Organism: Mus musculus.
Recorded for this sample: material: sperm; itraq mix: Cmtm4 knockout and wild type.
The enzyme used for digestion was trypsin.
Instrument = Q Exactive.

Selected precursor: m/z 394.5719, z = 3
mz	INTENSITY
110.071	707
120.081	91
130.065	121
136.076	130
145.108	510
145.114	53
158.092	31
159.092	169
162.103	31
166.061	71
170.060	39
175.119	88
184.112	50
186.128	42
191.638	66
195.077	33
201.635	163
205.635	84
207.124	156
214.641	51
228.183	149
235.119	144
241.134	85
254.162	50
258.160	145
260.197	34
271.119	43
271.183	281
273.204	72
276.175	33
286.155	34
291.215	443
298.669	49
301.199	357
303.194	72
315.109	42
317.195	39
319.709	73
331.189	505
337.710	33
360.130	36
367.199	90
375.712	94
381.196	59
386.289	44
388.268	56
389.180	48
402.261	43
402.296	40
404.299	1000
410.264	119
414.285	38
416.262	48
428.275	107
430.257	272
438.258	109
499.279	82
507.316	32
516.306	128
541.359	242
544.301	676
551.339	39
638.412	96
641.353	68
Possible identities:
1. [iTRAQ4plex]-WVNPHK[iTRAQ4plex]L | 95%
Formula: C51[13C]6H88N14[15N]2O11; Mass error: -1.8 ppm; Protein match: Glucose-6-phosphate 1-dehydrogenase X (G6pdx, Q00612); Residues: 509-515; Stretches of unproven order: K6-L7
Assignments:
ion	m/z
imm H	110.07
whole tag	145.11
imm W	159.09
int. PH-28	207.12
int. PH	235.12
y_3^2	271.18
a_1	303.19
y_4^2	319.71
b_1	331.19
b_5-17^2	381.20
y_2-18	386.29
a_2	402.26
y_2	404.30
int. HK[iTRAQ4plex]	410.26
b_2	430.26
int. PHK[iTRAQ4plex]	507.32
a_3	516.31
y_3	541.36
b_3	544.30
y_4	638.41
b_4	641.35